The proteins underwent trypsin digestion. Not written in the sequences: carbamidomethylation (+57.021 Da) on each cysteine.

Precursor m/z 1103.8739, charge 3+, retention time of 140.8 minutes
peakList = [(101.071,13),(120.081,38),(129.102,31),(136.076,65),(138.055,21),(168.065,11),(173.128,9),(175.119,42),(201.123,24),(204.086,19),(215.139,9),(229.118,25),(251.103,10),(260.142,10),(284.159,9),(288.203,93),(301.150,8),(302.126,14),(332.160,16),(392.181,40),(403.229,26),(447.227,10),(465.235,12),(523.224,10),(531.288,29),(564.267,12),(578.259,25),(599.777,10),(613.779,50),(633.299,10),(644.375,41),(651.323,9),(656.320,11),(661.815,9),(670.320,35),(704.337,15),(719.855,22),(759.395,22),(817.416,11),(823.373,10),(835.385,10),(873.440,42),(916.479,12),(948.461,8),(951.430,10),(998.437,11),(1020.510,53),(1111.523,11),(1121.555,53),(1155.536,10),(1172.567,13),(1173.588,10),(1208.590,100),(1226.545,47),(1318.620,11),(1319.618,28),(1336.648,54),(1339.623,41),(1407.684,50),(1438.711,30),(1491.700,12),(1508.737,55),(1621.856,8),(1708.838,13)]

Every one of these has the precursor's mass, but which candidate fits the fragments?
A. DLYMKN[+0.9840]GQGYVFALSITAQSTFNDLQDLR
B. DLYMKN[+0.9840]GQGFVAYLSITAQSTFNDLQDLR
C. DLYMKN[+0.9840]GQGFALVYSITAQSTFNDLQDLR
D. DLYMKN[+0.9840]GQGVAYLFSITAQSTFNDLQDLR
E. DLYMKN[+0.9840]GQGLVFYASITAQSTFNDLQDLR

C
The counts of b and y ions that match are 21 for A, 23 for B, 28 for C, 21 for D and 21 for E.

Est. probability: 0.95
Matched peaks: {"101.07": "immonium Q", "120.08": "immonium F", "136.08": "immonium Y", "175.12": "y1", "201.12": "a2", "215.14": "int IT", "229.12": "b2", "251.10": "int YS", "260.14": "int MK", "288.20": "y2", "301.15": "int KN[+0.9840]G", "392.18": "b3", "403.23": "y3", "465.24": "int YSIT", "523.22": "b4", "531.29": "y4", "578.26": "b10(2+)", "613.78": "b11(2+)", "633.30": "b5-H2O", "644.38": "y5", "651.32": "b5", "661.82": "b12-NH3(2+)", "670.32": "b12(2+)", "704.34": "y12(2+)", "719.86": "b13(2+)", "759.40": "y6", "823.37": "b7", "873.44": "y7", "951.43": "b8", "1020.51": "y8", "1121.56": "y9", "1208.59": "y10", "1226.55": "b11", "1318.62": "y11-H2O", "1319.62": "y11-NH3", "1336.65": "y11", "1339.62": "b12", "1407.68": "y12", "1438.71": "b13", "1491.70": "y13-NH3", "1508.74": "y13", "1708.84": "y15"}